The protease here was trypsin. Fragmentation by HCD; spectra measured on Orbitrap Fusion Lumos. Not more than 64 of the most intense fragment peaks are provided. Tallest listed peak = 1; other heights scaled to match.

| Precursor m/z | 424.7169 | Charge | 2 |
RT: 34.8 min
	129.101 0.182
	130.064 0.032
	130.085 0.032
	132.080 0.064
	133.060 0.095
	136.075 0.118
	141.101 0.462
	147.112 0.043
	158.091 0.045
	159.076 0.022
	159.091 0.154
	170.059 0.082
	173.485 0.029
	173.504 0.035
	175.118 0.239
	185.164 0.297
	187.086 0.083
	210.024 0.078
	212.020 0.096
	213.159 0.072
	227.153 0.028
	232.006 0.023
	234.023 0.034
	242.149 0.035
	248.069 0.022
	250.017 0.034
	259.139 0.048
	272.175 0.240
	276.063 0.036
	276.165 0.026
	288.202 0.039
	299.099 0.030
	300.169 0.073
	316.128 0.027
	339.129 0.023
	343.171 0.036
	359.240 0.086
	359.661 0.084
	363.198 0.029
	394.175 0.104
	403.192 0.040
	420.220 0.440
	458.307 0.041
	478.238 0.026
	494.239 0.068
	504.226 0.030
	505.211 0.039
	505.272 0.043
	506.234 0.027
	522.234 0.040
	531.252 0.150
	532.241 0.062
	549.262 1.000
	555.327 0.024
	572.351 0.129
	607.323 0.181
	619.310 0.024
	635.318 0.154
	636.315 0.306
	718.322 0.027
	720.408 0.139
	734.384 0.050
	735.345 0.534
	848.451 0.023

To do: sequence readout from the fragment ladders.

For precursor m/z 424.7169 and charge 2+: neutral mass 847.419 Da.

The y ladder begins at 19.018 (water plus a proton) and is read from the C-terminus:
y1 175.118: +156.100 = R
y2 276.165: +101.047 = T
y3 363.198: +87.033 = S
y4 420.220: +57.022 = G
y5 549.262: +129.042 = E
y6 735.345: +186.083 = W
Delta (MH+ - last y): 113.08 = L/I

Sequence matched: IWEGSTR (theoretical mass 847.419 Da). The ladders do not distinguish L from I.

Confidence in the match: high
Interpreted peaks: 549.262: y5; 735.345: y6; 420.220: y4; 272.175: a2; 175.118: y1; 159.091: imm(W); 531.252: y5-H2O; 359.661: y6-NH3^2; 300.169: b2; 532.241: y5-NH3; 259.139: y2-NH3; 158.091: y1-NH3; 403.192: y4-NH3; 363.198: y3; 316.128: internal WE; 718.322: y6-NH3; 276.165: y2